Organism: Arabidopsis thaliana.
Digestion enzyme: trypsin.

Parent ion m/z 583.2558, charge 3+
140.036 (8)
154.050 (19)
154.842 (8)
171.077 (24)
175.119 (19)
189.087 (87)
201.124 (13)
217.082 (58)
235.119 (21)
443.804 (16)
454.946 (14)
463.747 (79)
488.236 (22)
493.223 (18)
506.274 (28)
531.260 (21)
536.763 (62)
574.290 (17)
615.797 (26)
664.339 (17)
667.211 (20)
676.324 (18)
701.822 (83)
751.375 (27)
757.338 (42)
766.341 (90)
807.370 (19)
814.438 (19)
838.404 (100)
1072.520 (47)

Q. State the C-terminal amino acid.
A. R = arginine.

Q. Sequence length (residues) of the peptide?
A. Length: 17 residues.

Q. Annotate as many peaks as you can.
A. y1 +R (175.119) | y4 +PFS (506.274) | y6 +AS (664.339) | y7 +S (751.375) | y8 +S (838.404) | y9(2+) +H (488.236) | y10 +P (1072.520) | y10(2+) (536.763) | y12(2+) +GT (615.797) | y14(2+) +GD (701.822) | y15(2+) +E (766.341) | b2 +SE (217.082) | y15-H2O(2+) (757.338) | a2 (189.087) | internal-PH (235.119)

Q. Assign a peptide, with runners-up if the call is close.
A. SEEGDGTPHSSASPFSR
How sure: 99%

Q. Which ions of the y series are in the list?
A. y1, y4, y6, y7, y8, y9, y10, y12, y14 and y15.

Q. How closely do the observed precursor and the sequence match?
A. The mass error is +0.6 ppm, as the calculated m/z is 583.2554.